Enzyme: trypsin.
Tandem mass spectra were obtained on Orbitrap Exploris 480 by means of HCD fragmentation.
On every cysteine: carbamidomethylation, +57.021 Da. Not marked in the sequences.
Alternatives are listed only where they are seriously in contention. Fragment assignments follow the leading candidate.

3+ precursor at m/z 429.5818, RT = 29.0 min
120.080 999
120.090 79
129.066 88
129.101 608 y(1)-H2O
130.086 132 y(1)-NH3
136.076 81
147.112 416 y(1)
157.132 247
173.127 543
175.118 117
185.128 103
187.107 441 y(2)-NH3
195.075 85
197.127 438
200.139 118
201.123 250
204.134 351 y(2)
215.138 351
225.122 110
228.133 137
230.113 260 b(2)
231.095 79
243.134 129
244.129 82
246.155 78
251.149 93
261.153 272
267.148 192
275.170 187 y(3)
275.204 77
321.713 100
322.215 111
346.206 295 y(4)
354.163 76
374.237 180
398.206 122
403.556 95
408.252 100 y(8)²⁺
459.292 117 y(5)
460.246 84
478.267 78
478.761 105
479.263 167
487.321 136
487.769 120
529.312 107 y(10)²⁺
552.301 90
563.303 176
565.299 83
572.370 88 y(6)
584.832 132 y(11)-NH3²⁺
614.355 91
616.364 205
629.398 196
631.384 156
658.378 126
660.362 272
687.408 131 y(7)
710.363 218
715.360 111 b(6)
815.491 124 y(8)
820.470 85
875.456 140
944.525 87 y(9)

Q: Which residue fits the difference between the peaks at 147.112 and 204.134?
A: They sit 57.022 apart, and that matches glycine (G) (residue mass 57.021).

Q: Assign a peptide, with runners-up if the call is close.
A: TQIEKDLLAAGK
ID confidence: 99%
Other candidates: nothing close